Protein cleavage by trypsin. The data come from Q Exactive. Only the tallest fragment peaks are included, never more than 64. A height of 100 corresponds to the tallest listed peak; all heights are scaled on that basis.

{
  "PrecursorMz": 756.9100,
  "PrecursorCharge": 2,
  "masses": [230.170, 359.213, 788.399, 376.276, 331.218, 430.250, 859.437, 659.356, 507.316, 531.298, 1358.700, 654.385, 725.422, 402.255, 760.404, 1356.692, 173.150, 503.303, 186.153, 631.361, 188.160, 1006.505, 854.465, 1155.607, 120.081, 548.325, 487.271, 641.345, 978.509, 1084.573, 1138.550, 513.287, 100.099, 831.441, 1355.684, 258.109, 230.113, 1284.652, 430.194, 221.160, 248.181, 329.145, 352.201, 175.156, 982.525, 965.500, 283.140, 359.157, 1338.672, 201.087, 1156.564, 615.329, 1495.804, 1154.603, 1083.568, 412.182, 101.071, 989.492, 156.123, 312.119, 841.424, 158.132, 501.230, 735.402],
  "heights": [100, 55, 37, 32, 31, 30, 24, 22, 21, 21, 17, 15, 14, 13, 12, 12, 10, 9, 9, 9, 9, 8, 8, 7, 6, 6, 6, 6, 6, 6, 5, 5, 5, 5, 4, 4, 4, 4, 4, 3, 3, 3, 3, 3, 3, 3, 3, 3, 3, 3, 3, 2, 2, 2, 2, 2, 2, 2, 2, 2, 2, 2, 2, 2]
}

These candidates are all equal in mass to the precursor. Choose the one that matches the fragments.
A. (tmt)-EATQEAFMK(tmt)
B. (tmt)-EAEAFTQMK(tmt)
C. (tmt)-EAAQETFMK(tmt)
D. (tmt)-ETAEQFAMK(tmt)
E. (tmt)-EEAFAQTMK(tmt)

A ((tmt)-EATQEAFMK(tmt)). The matched b and y ions number 15 for A, 7 for B, 9 for C, 9 for D and 6 for E.

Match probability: 99%
Assignments: imm(Q) = 101.07, imm(F) = 120.08, internal-EA = 201.09, internal-TQ = 230.11, tag ion = 230.17, internal-QE = 258.11, internal-QEA = 329.15, a1 = 331.22, internal-TQE = 359.16, b1 = 359.21, y1 = 376.28, a2 = 402.26, internal-ATQE = 430.19, b2 = 430.25, a3 = 503.30, y2 = 507.32, b3-H2O = 513.29, b3 = 531.30, a4 = 631.36, b4-H2O = 641.35, y3 = 654.39, b4 = 659.36, y4 = 725.42, a5 = 760.40, b5 = 788.40, a6 = 831.44, b6-H2O = 841.42, y5 = 854.47, b6 = 859.44, y6-NH3 = 965.50, a7 = 978.51, y6 = 982.53, b7 = 1006.51, y7 = 1083.57, y8 = 1154.60